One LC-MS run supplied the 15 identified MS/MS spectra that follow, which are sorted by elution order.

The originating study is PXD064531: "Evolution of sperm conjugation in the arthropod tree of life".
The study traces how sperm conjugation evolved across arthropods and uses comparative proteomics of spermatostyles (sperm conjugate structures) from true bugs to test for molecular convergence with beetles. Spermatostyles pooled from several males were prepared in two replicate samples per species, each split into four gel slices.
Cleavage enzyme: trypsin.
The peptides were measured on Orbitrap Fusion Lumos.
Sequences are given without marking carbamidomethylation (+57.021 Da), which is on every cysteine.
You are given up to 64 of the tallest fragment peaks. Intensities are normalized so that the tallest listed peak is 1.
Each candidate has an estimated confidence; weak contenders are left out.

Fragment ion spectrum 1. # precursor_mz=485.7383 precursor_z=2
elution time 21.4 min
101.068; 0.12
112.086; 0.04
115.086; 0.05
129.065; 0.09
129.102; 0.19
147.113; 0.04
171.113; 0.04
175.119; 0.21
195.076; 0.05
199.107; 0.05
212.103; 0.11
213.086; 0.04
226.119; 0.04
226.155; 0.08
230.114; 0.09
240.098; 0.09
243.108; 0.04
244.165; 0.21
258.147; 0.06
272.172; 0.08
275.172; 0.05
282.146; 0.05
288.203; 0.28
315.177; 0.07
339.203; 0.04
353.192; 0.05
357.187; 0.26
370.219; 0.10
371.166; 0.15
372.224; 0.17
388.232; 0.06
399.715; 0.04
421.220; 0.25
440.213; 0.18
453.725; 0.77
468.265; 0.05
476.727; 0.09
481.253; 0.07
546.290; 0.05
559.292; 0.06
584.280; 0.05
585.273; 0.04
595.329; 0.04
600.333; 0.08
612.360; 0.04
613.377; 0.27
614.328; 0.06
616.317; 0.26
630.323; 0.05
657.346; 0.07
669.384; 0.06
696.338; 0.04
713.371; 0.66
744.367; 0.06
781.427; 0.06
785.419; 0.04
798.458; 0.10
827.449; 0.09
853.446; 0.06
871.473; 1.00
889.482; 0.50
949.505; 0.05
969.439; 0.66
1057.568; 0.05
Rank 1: QEPGGNNVR - 99%
PTMs: none
Precursor error: -0.8 ppm
Order not shown by the fragments: Q1-E2, G5-N6, N7-V8
Identified fragments:
y1: 175.12
y3: 388.23
y5: 559.29
y6: 616.32
y7: 713.37
y7++: 357.19
y3-H2O: 370.22
y7-NH3: 696.34
b2-H2O: 240.10
a2: 230.11
parent-H2O++: 476.73
int. PGG: 212.10
immonium R-NH3: 112.09

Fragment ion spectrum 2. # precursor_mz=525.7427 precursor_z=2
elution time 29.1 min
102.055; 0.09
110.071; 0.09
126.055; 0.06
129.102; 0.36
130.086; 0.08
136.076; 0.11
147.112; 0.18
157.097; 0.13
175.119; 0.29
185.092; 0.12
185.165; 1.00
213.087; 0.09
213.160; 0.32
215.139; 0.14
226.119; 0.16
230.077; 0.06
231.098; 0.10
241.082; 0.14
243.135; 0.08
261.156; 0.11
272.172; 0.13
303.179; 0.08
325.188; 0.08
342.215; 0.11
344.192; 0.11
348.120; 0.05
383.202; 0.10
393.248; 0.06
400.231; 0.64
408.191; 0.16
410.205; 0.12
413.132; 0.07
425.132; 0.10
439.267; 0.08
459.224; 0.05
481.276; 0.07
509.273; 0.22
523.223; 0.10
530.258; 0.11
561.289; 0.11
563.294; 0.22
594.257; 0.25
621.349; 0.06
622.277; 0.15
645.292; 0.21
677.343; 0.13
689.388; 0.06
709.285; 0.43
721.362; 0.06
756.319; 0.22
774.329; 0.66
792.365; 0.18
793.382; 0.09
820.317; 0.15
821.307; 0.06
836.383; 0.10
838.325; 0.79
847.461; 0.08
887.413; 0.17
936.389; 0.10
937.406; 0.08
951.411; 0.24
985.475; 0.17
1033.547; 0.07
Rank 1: VLEDADM(ox)NK - 99%
PTMs: oxidation on M7
Precursor error: +0.9 ppm
From protein: Uncharacterized protein (g.33059, A0A1B6FP92)
Order not shown by the fragments: none
Identified fragments:
y1: 147.11
y2: 261.16
y3: 408.19
y4: 523.22
y5: 594.26
y6: 709.29
y7: 838.33
y8: 951.41
b2: 213.16
y1-H2O: 129.10
y1-NH3: 130.09
y3-CH4SO: 344.19
y4-CH4SO: 459.22
y5-CH4SO: 530.26
y7-CH4SO: 774.33
y7-H2O: 820.32
y7-NH3: 821.31
y8-CH4SO: 887.41
a2: 185.17
immonium E: 102.06

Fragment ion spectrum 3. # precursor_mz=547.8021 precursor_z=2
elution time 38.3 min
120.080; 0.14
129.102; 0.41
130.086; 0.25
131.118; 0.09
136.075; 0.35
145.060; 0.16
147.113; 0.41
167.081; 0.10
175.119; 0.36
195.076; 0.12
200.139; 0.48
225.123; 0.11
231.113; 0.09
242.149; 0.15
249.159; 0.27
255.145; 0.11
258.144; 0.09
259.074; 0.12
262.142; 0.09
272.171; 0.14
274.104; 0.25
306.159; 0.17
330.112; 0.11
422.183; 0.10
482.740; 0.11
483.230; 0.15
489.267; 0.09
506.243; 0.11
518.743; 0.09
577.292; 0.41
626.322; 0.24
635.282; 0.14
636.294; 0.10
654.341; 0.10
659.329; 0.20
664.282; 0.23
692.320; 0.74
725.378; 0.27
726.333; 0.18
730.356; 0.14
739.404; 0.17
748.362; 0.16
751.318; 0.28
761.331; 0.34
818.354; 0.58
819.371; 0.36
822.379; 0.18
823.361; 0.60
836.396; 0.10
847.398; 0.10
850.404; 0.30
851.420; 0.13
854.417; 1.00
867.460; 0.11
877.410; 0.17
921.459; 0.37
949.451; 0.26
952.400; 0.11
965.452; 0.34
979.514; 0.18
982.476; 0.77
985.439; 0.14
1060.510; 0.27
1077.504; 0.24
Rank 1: NIQIHNIDK - 90%
PTMs: none
Precursor error: +1.5 ppm
From protein: Peptidase S1 domain-containing protein (g.49822, A0A1B6G6R1)
Order not shown by the fragments: N1-I2, N6-I7
Identified fragments:
y1: 147.11
y2: 262.14
y4: 489.27
y5: 626.32
y6: 739.40
y7: 867.46
y1-H2O: 129.10
y1-NH3: 130.09
a2: 200.14

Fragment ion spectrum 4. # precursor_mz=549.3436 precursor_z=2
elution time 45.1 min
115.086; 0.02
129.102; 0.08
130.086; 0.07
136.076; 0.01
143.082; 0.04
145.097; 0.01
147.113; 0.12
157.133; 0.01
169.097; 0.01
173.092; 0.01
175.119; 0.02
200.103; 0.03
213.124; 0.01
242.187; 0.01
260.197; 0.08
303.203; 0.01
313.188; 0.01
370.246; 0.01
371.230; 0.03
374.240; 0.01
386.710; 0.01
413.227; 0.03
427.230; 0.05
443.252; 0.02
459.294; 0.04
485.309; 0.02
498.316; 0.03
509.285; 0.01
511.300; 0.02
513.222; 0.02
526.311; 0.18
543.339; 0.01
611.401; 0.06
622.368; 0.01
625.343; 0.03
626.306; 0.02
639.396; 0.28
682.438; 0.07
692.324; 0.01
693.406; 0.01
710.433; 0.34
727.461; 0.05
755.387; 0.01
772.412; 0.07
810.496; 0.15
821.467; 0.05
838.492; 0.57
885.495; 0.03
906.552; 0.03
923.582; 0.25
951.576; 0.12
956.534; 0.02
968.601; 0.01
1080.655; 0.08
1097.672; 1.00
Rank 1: RQQLIAQIK - 99%
PTMs: none
Precursor error: +0.9 ppm
From protein: Uncharacterized protein (g.28028, A0A1B6FLC7)
Order not shown by the fragments: R1-Q3
Identified fragments:
y1: 147.11
y2: 260.20
y4: 459.29
b3: 413.23
b4: 526.31
b5: 639.40
b6: 710.43
b7: 838.49
b8: 951.58
y1-H2O: 129.10
y1-NH3: 130.09
y2-H2O: 242.19
y3-H2O: 370.25
y3-NH3: 371.23
b4-NH3: 509.29
b5-NH3: 622.37
b6-NH3: 693.41
b7-NH3: 821.47
a4: 498.32
a5: 611.40
a6: 682.44
a7: 810.50
a8: 923.58
int. AQ: 200.10
int. IAQ: 313.19
Probable co-eluting peptide: AAALFNHNIK, 2+, precursor 549.81. Ions: b2 143.08, y3 374.24, y4 511.30, y5 625.34, y6 772.41, y7 885.50, y8 956.53

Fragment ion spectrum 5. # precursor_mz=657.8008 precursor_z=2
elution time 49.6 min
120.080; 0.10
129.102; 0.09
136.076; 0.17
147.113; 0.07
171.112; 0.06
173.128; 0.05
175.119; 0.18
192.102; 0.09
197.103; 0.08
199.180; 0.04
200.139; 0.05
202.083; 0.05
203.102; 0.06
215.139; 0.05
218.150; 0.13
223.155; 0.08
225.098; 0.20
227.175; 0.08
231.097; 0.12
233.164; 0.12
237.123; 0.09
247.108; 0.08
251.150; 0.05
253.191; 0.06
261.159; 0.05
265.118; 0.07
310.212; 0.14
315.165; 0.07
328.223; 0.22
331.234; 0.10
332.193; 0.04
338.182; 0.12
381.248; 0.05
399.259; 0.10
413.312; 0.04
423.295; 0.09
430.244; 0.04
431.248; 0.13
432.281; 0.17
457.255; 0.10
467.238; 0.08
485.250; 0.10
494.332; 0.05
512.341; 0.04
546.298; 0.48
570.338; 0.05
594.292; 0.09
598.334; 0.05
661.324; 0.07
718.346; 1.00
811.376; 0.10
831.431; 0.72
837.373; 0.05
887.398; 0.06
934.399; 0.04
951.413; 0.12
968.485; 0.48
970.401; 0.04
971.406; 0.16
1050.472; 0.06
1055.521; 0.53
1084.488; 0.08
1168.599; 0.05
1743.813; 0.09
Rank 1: YTVNNEFDNAK - 90%
PTMs: none
Precursor error: -1.3 ppm
From protein: Protein Malvolio (g.33700, A0A1B6FA68)
Order not shown by the fragments: Y1-T2, N5-E6, F7-D8
Identified fragments:
y1: 147.11
y2: 218.15
y3: 332.19
y5: 594.29
y7: 837.37
y8: 951.41
y9: 1050.47
b2: 265.12
y1-H2O: 129.10
y2-H2O: 200.14
y3-NH3: 315.17
y8-NH3: 934.40
b2-H2O: 247.11
a2: 237.12
immonium F: 120.08
immonium Y: 136.08

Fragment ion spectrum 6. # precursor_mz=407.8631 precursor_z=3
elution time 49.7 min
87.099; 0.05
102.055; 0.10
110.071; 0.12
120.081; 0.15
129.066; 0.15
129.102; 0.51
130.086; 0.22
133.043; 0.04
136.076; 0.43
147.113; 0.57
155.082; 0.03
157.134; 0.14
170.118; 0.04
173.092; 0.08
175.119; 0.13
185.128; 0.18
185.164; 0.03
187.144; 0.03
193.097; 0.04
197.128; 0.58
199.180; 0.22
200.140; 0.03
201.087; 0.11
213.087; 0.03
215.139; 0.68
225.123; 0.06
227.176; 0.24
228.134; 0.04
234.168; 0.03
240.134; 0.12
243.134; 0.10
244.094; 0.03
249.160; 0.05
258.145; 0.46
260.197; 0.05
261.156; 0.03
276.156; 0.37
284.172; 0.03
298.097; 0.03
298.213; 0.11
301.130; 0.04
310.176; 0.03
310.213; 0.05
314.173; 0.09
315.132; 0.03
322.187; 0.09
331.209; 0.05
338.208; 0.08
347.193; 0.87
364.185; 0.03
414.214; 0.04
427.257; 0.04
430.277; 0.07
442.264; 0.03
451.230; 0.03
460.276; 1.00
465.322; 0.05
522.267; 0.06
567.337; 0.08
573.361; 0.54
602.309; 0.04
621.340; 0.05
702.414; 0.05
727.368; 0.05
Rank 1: TKEEPDAEFR - 90%
PTMs: none
Precursor error: +0.1 ppm
Order not shown by the fragments: T1-D6
Identified fragments:
y1: 175.12
y2: 322.19
y3: 451.23
y4: 522.27
immonium E: 102.06
immonium F: 120.08
Probable co-eluting peptide: YLGYCHVVGR, 3+, precursor 408.54. Ions: y3 331.21, y4 430.28, y5 567.34, y6 727.37

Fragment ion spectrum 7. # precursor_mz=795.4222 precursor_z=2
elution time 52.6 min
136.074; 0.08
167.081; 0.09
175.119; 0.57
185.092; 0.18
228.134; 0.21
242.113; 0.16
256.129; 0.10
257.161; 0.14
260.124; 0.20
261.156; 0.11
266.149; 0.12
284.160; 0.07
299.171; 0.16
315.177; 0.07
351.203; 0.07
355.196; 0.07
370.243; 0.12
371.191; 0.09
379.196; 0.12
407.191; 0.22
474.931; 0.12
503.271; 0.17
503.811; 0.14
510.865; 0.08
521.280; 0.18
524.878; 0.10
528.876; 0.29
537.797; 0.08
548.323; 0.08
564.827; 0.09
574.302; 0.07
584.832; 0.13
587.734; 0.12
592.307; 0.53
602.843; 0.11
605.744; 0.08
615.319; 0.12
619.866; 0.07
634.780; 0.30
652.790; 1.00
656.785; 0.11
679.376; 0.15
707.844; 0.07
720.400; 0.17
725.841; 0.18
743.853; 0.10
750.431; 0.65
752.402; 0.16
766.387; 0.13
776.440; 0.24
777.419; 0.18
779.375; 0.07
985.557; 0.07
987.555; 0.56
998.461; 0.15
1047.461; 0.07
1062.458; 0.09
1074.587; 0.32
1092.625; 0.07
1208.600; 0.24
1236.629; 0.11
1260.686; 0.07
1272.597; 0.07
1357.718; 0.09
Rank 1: MTPSVSPAVKPGGSFK - 90%
PTMs: none
Precursor error: +1.0 ppm
Order not shown by the fragments: M1-T2, S4-V5, P7-V9, P11-K16
Identified fragments:
y6: 592.31
y7: 720.40
y10: 987.56
y11: 1074.59
y11++: 537.80
y13: 1260.69
y14++: 679.38

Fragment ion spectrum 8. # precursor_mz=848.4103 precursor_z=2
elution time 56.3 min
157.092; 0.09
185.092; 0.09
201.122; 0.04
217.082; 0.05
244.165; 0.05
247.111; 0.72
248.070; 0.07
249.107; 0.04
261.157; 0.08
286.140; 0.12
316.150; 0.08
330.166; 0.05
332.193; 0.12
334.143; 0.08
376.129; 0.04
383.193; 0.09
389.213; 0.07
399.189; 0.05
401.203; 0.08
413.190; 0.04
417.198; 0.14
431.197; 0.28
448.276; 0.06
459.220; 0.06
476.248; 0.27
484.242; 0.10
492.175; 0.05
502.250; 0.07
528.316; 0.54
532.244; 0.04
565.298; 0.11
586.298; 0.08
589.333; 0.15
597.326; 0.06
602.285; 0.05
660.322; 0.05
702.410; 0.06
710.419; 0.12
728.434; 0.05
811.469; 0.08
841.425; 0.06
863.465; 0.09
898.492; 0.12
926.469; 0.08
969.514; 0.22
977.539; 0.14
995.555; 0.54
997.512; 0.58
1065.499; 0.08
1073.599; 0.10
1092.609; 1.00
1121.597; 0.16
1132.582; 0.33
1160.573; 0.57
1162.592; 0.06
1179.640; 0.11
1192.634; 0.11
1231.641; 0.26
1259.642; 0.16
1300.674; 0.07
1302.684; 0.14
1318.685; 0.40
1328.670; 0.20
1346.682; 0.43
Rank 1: SCQQAGSQFLISNQK - 90%
PTMs: only the fixed ones
Precursor error: +0.8 ppm
From protein: Uncharacterized protein (g.30992, A0A1B6GH00)
Order not shown by the fragments: S1-C2, G6-S7, Q8-F9, N13-K15
Identified fragments:
y3: 389.21
y4: 476.25
y5: 589.33
y6: 702.41
y8: 977.54
y10: 1121.60
y11: 1192.63
b2: 248.07
b3: 376.13
y4-NH3: 459.22
y12-H2O: 1302.68

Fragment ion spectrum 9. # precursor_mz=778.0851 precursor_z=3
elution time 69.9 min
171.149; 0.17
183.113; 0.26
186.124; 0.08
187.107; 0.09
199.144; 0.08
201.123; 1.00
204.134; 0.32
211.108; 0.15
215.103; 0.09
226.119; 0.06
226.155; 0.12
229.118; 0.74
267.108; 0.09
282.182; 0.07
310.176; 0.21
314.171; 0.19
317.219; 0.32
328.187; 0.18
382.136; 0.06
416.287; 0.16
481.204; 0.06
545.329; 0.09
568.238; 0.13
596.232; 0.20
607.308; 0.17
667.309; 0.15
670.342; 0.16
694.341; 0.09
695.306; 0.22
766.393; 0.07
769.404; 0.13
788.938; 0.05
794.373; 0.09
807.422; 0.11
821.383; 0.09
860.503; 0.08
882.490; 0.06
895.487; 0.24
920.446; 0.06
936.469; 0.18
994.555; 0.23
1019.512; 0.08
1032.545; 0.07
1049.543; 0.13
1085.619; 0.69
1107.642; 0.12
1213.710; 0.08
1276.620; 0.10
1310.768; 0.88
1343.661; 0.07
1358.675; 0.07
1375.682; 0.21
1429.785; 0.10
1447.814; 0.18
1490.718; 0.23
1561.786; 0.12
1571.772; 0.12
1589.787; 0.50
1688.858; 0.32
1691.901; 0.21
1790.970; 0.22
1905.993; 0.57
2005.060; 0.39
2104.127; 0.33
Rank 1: EVVVDVDEHPKPQTTLEVLGK - 99%
PTMs: none
Precursor error: +0.5 ppm
From protein: Thiolase N-terminal domain-containing protein (g.26130, A0A1B6GZ17)
Order not shown by the fragments: E1-V2, P12-Q13, T14-L16, G20-K21
Identified fragments:
y2: 204.13
y3: 317.22
y4: 416.29
y5: 545.33
y8: 860.50
y10: 1085.62
y11: 1213.71
y12: 1310.77
y13: 1447.81
y14++: 788.94
y15: 1691.90
y16: 1790.97
y17: 1905.99
y18: 2005.06
y19: 2104.13
b2: 229.12
b3: 328.19
y2-H2O: 186.12
y2-NH3: 187.11
b2-H2O: 211.11
b3-H2O: 310.18
a2: 201.12
int. VV-CO: 171.15
int. VV: 199.14
int. VD: 215.10
int. PQ: 226.12
int. PK: 226.16
int. EH: 267.11
int. VVD: 314.17
int. DEH: 382.14
int. VDEH: 481.20
int. PQTTLE: 670.34

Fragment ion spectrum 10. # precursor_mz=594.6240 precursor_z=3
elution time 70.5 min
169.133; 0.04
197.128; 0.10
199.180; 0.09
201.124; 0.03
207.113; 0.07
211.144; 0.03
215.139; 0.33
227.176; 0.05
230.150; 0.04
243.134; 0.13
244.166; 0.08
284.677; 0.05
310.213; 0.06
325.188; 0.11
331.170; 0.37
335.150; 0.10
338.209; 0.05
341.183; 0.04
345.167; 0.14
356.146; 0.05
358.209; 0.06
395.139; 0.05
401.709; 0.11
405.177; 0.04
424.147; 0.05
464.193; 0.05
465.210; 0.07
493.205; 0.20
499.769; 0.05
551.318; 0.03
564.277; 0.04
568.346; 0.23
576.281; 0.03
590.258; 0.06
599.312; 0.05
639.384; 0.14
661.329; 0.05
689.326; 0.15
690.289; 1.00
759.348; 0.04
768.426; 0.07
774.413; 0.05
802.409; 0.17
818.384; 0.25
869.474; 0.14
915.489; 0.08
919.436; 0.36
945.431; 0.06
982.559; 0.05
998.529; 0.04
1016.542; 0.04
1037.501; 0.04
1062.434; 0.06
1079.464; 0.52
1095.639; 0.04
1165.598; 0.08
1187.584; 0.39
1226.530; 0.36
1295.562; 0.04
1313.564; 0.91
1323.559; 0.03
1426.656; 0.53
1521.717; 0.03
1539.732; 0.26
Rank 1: EIILSFCTKPEECR - 99%
PTMs: only the fixed ones
Precursor error: +0.8 ppm
From protein: Uncharacterized protein (g.45317, A0A1B6F8L0)
Order not shown by the fragments: E1-I2, P10-E11, C13-R14
Identified fragments:
y2: 335.15
y3: 464.19
y5: 690.29
y6: 818.38
y7: 919.44
y8: 1079.46
y9: 1226.53
y10: 1313.56
y11: 1426.66
y12: 1539.73
b2: 243.13
y8-NH3: 1062.43
y10-H2O: 1295.56
y12-H2O: 1521.72
b3-H2O: 338.21
a2: 215.14
int. II-CO: 199.18
int. LS: 201.12
int. II: 227.18
int. TK: 230.15
int. PEE: 356.15
int. SFC: 395.14

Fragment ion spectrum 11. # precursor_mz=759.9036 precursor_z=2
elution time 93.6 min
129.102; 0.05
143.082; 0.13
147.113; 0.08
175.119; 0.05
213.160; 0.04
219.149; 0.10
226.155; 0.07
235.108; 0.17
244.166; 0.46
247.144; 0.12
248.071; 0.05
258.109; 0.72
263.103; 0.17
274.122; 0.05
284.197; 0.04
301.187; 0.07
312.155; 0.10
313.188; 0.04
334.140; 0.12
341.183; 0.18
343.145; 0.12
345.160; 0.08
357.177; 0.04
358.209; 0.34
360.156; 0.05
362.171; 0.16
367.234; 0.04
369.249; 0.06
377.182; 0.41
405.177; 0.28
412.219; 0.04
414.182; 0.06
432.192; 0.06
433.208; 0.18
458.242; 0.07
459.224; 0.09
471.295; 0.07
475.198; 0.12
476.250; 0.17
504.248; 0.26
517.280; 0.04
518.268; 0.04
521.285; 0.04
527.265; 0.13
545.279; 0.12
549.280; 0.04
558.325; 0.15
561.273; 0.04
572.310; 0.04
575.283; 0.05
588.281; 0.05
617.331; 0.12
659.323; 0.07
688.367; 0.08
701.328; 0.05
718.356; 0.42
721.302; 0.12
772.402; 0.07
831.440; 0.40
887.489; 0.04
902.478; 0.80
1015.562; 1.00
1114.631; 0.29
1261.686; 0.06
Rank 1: AADFVIAICSLNPK - 99%
PTMs: only the fixed ones
Precursor error: +1.0 ppm
From protein: Glyoxylate reductase/hydroxypyruvate reductase (g.21840, A0A1B6G5C5)
Order not shown by the fragments: none
Identified fragments:
y1: 147.11
y2: 244.17
y3: 358.21
y4: 471.30
y5: 558.33
y6: 718.36
y7: 831.44
y8: 902.48
y9: 1015.56
y10: 1114.63
b2: 143.08
b3: 258.11
b4: 405.18
b5: 504.25
b6: 617.33
b7: 688.37
y1-H2O: 129.10
y2-H2O: 226.16
y3-NH3: 341.18
y6-NH3: 701.33
a4: 377.18
a5: 476.25
int. VI: 213.16
int. FV-CO: 219.15
int. DF-CO: 235.11
int. FV: 247.14
int. CS: 248.07
int. DF: 263.10
int. IC: 274.12
int. VIA: 284.20
int. ADF: 334.14
int. AIC: 345.16
int. DFV: 362.17
int. SLNP: 412.22
int. AICS: 432.19
int. ADFV: 433.21
int. IAIC: 458.24
int. CSLN: 475.20

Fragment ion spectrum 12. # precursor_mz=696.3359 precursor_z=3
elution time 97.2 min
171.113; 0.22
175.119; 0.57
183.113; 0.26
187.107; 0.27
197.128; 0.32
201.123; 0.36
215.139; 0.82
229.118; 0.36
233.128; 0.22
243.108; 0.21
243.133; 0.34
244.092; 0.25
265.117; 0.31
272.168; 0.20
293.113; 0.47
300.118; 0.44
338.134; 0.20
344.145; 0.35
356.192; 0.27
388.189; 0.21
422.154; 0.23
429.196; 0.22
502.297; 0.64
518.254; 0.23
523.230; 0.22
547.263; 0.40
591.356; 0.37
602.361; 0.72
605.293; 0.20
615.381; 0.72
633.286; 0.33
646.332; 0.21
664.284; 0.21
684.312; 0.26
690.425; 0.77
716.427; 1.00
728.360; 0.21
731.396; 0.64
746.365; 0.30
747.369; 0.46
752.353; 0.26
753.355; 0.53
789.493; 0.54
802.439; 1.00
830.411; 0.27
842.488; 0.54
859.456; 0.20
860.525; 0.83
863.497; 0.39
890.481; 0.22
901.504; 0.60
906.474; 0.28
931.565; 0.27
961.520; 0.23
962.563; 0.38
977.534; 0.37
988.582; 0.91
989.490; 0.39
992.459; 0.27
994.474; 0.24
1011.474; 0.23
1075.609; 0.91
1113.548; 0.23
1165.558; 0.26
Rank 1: ELYEEPSDFNFTINQLK - 90%
PTMs: none
Precursor error: -1.7 ppm
From protein: Calponin-homology (CH) domain-containing protein (g.31663, A0A1B6FQG1)
Order not shown by the fragments: E1-L2, Y3-E5, P6-F9, N14-K17
Identified fragments:
y4: 502.30
y5: 615.38
y6: 716.43
y7: 863.50
y8: 977.53
b2: 243.13
b5: 664.28
b3-H2O: 388.19
a2: 215.14

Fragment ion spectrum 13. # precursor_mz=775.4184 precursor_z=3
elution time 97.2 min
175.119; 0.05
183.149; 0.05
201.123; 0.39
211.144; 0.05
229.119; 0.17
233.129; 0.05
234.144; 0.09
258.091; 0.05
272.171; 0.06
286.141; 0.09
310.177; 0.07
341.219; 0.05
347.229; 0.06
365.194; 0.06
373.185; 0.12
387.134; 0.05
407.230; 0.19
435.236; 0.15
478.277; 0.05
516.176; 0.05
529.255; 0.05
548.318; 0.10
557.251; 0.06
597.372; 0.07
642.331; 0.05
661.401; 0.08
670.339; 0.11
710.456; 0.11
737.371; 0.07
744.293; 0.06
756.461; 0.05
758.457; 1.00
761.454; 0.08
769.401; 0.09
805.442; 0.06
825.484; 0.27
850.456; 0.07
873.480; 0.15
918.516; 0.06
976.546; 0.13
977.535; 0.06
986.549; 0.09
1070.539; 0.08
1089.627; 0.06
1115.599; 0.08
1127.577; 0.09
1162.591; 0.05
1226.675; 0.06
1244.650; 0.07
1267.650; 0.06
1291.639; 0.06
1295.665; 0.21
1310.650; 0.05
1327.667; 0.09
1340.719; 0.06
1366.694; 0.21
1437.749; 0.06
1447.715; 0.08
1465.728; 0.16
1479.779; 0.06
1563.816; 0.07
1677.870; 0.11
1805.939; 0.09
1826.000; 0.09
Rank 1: GTFNHLVSETLGAHVLQLPYK - 90%
PTMs: none
Precursor error: +0.4 ppm
From protein: Serpin domain-containing protein (g.38630, A0A1B6G556)
Order not shown by the fragments: G1-H5, S8-A13, H14-V15, L16-L18, Y20-K21
Identified fragments:
y2: 310.18
y3: 407.23
y6: 761.45
b5: 557.25
b6: 670.34
b7: 769.40
b13: 1327.67
b15: 1563.82
b13-NH3: 1310.65
b14-NH3: 1447.72
a5: 529.26

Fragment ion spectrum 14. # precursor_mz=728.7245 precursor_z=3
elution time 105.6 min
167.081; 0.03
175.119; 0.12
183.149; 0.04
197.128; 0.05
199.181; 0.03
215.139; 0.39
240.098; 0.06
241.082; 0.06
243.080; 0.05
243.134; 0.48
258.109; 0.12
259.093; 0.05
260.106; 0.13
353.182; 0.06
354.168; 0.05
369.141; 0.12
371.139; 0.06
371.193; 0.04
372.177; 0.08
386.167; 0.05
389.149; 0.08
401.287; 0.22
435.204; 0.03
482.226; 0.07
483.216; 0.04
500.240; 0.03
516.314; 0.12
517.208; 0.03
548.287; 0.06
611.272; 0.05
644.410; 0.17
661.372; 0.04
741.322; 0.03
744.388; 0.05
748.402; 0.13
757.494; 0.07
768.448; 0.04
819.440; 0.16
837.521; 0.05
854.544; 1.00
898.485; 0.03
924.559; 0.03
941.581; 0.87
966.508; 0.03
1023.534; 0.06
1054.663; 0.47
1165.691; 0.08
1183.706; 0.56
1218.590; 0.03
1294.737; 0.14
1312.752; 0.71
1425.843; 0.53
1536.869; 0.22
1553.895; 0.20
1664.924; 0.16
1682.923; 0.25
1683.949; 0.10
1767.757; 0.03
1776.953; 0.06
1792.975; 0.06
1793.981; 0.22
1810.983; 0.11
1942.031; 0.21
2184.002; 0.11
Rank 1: LEMQEQLEELSPIKDLLR - 99%
PTMs: none
Precursor error: +0.4 ppm
Order not shown by the fragments: L1-E2
Identified fragments:
y1: 175.12
y3: 401.29
y4: 516.31
y5: 644.41
y6: 757.49
y7: 854.54
y8: 941.58
y9: 1054.66
y10: 1183.71
y11: 1312.75
y12: 1425.84
y13: 1553.90
y14: 1682.92
y15: 1810.98
y16: 1942.03
b2: 243.13
y7-NH3: 837.52
y8-NH3: 924.56
y10-H2O: 1165.69
y11-H2O: 1294.74
y13-NH3: 1536.87
y13-H2O++: 768.45
y14-H2O: 1664.92
y15-H2O: 1792.98
y15-NH3: 1793.98
b6-H2O: 741.32
a2: 215.14
int. QE-H2O: 240.10
int. EE-H2O: 241.08
int. QE: 258.11
int. EE: 259.09
int. MQ: 260.11
int. EQL-H2O: 353.18
int. LEE-H2O: 354.17
int. EMQ-H2O: 371.14
int. EQL: 371.19
int. LEE: 372.18
int. QEQ: 386.17
int. EMQ: 389.15
int. MQEQ: 517.21

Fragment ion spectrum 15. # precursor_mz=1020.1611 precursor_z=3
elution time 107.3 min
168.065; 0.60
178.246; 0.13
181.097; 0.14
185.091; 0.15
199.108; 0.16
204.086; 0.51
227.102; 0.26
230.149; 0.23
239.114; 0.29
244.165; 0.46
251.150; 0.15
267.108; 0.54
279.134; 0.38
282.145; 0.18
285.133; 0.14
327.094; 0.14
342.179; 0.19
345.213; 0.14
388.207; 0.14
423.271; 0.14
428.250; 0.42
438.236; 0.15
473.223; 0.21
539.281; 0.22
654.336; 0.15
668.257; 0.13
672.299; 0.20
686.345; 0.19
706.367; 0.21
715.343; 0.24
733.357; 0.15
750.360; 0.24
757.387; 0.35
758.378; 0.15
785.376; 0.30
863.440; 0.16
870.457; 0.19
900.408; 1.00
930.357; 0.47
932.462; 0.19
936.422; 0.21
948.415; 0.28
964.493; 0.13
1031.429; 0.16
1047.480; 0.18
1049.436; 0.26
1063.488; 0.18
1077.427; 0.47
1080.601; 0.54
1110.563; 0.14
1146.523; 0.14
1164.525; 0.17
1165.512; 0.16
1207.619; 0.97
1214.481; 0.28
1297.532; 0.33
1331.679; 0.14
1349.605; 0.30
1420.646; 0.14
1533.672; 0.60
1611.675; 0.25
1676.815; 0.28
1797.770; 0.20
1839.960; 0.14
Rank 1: HESAQDFDFHTVNTVSYPLLAFTGSFK - 90%
PTMs: none
Precursor error: +3.5 ppm
From protein: Uncharacterized protein (g.43788, A0A1B6FQX4)
Order not shown by the fragments: H1-E2, S3-D6, F7-D8, T11-Y17, P18-L19, G24-K27
Identified fragments:
y4: 438.24
y5: 539.28
y6: 686.35
y7: 757.39
y8: 870.46
y10: 1080.60
b2: 267.11
b6: 668.26
b8: 930.36
b9: 1077.43
b10: 1214.48
b4-H2O++: 204.09
b11-H2O: 1297.53
b14-H2O: 1611.68
b16-H2O: 1797.77
a2: 239.11